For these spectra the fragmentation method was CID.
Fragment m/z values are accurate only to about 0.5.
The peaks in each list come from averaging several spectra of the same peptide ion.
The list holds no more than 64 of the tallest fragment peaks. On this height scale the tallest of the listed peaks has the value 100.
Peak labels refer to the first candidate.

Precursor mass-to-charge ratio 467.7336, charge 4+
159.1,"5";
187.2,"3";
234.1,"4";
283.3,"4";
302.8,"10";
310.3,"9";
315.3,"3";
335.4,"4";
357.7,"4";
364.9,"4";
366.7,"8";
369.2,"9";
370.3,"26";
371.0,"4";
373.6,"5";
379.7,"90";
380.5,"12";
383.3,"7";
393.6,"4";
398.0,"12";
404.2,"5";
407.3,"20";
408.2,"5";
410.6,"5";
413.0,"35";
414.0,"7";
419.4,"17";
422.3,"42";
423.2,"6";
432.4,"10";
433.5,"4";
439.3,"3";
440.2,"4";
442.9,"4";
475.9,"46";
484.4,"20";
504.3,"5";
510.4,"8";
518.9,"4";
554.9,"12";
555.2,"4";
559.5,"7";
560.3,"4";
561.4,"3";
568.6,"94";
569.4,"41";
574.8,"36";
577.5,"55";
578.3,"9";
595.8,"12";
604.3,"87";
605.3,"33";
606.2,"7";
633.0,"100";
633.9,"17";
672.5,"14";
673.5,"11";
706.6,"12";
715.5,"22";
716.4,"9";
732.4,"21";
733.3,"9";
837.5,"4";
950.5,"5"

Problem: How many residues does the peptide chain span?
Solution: Length: 14 residues.

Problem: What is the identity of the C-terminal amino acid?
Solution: Lysine, symbol K.

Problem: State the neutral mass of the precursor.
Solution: By the relation M = (m/z − 1.00728) × 4, M is 1866.905 Da.

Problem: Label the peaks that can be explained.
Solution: 310.3 = y2, 604.3 = y4, 302.8 = y4^2, 732.4 = y5, 366.7 = y5^2, 187.2 = b2, 837.5 = b7, 419.4 = b7^2, 950.5 = b8, 475.9 = b8^2, 568.6 = b9^2, 379.7 = b9^3, 633.0 = b10^2, 422.3 = b10^3, 706.6 = b11^2, 574.8 = b13^3, 439.3 = y3-18, 440.2 = y3-17, 605.3 = y4 M+1, 733.3 = y5 M+1

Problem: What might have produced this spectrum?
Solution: DAHRIEDIWQFFYK
Est. probability: 0.99

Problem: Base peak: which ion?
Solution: The ion observed at m/z 633.0 is b10^2. It represents the first 10 residues (DAHRIEDIWQ), charge 2+.